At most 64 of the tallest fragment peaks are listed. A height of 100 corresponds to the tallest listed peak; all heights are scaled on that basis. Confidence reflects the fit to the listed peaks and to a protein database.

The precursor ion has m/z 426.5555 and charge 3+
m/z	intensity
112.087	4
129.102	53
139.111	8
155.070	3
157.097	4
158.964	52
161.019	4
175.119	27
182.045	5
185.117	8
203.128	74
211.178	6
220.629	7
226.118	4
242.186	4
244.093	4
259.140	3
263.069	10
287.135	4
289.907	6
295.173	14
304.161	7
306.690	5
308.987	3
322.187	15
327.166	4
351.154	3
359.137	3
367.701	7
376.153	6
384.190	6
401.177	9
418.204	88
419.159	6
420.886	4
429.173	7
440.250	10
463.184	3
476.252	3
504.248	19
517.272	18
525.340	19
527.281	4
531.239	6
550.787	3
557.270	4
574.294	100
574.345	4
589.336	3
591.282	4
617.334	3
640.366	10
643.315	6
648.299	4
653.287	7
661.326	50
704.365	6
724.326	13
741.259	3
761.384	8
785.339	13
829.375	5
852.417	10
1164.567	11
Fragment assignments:
y1	175.12
y2	304.16
y3	418.20
y4	517.27
y4²⁺	259.14
y5	574.29
y6	661.33
y10	1164.57
b2	242.19
b4	504.25
b5	617.33
b6	704.37
b7	761.38
y2-NH3	287.14
y3-NH3	401.18
y5-NH3	557.27
y6-H2O	643.32
b4-CH4SO	440.25
b6-CH4SO	640.37
a4	476.25
a5	589.34
int(GV-CO)	129.10
int(GV)	157.10
int(NE)	244.09
int(DM[Oxidation])	263.07
int(DM[Oxidation]L)	376.15
int(DM[Oxidation]LS)	463.18
imm(R-NH3)	112.09
Best match: LKDM[Oxidation]LSGVNER (0.99)
Modified residues: oxidation on M4 | Calculated monoisotopic mass: 1276.6445 Da | Mass error: +0.1 ppm | Explained intensity: 58% | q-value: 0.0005 | Organism: Candidatus Nitrosocaldus | Observed mass: 1276.645 Da

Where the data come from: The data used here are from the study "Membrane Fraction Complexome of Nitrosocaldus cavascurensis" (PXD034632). Sample origin: Candidatus Nitrosocaldus cavascurensis. Experimental condition: material: cell membrane fraction; medium: freshwater medium with 1 mM ammonium chloride and 1 mM pyruvate; setting: bioreactor batch culture at 68 °C, pH 7.0; extract: n-dodecyl-beta-D-maltoside solubilized membrane proteins, blue-native PAGE gel bands. Protein digestion was performed with trypsin. Instrument: Q Exactive HF. The peak lists were processed by MaxQuant, which moves fragments of known charge to their 1+ m/z.